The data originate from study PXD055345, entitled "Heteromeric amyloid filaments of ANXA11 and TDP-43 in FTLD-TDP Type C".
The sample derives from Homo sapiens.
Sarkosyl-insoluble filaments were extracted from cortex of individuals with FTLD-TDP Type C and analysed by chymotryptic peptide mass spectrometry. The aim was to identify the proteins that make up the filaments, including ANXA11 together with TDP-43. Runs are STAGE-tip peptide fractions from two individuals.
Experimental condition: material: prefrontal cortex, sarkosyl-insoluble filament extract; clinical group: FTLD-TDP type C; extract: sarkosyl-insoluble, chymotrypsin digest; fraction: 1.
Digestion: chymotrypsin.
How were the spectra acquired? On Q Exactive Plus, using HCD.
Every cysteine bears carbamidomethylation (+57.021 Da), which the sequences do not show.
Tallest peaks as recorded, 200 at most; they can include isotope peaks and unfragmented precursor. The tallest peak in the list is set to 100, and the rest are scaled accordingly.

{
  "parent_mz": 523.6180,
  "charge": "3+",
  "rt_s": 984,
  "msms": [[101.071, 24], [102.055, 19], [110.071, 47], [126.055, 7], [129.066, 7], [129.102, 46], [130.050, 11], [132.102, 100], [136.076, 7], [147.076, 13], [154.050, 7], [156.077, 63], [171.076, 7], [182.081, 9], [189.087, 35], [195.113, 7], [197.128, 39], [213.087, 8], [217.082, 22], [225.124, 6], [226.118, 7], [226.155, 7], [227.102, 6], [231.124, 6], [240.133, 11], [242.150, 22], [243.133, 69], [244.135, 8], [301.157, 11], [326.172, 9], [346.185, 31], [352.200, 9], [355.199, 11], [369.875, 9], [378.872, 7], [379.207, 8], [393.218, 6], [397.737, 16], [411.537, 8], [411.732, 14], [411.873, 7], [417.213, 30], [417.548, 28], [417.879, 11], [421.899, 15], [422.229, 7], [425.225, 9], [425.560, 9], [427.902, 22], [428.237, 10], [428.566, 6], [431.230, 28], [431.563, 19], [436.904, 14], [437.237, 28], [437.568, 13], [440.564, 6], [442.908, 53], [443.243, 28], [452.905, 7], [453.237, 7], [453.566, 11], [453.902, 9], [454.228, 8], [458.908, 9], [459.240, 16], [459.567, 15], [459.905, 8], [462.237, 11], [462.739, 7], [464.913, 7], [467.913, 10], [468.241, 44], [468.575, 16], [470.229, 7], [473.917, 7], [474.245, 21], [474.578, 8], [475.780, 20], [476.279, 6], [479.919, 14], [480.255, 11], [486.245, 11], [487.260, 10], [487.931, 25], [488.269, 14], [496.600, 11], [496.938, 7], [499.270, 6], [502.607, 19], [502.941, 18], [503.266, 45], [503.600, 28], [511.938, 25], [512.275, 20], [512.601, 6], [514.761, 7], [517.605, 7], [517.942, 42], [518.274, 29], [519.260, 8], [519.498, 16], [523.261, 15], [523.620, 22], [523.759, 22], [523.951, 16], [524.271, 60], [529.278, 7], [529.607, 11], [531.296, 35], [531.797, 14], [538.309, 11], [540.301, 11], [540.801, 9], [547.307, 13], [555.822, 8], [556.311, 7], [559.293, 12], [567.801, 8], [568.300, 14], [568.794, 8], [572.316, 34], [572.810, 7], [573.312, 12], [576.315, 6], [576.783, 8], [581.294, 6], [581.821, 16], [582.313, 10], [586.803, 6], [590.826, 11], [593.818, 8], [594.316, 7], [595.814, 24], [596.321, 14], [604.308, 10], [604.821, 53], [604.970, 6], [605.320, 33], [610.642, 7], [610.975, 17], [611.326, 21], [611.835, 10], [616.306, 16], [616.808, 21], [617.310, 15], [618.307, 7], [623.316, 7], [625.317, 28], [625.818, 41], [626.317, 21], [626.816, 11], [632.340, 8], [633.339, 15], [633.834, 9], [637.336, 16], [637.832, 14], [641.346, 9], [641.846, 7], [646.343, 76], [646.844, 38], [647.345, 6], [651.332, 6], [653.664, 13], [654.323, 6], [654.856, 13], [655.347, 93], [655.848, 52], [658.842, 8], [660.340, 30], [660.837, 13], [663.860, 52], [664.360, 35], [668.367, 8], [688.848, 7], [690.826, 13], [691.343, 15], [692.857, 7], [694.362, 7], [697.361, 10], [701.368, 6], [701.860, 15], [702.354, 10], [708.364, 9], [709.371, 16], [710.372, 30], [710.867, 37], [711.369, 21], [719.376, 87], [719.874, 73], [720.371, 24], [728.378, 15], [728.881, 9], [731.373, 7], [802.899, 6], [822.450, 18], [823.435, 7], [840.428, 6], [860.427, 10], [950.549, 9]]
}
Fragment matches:
132.102 y1 +L
499.270 y8++
217.082 b2 +SE
572.316 b5 +ARK
709.371 b6 +H
822.450 b7 +L
411.732 b7++
950.549 b8 +K
475.780 b8++
540.301 b9++ +E
604.821 b10++ +E
655.347 b11++ +T
719.376 b12++ +Q
242.150 y2-H2O
243.133 y2-NH3
668.367 y11-NH3++
346.185 b6-H2O++
531.296 b9-H2O++
595.814 b10-H2O++
646.343 b11-H2O++
710.372 b12-H2O++
710.867 b12-NH3++
189.087 a2
517.942 precursor-NH3+++
523.620 precursor+++
101.071 Q immonium
102.055 E immonium
110.071 H immonium
244.135 y2-NH3 isotope
476.279 b8++ isotope
518.274 precursor-NH3+++ isotope
523.951 precursor+++ isotope
531.797 b9-H2O++ isotope
540.801 b9++ isotope
596.321 b10-H2O++ isotope
605.320 b10++ isotope
646.844 b11-H2O++ isotope
647.345 b11-H2O++ 2nd isotope
655.848 b11++ isotope
711.369 b12-NH3++ isotope
719.874 b12++ isotope
720.371 b12++ 2nd isotope
Best match: SEARKHLKEETQL - 99%
Modifications: none
Chemical formula: C66H113N21O23
Theoretical neutral mass: 1567.8318 Da
Backbone bonds with an ion: 9 of 12
Protein match: Protein RUFY3 (RUFY3, Q7L099)
Protein positions: 343-355
Protein's organism: Homo sapiens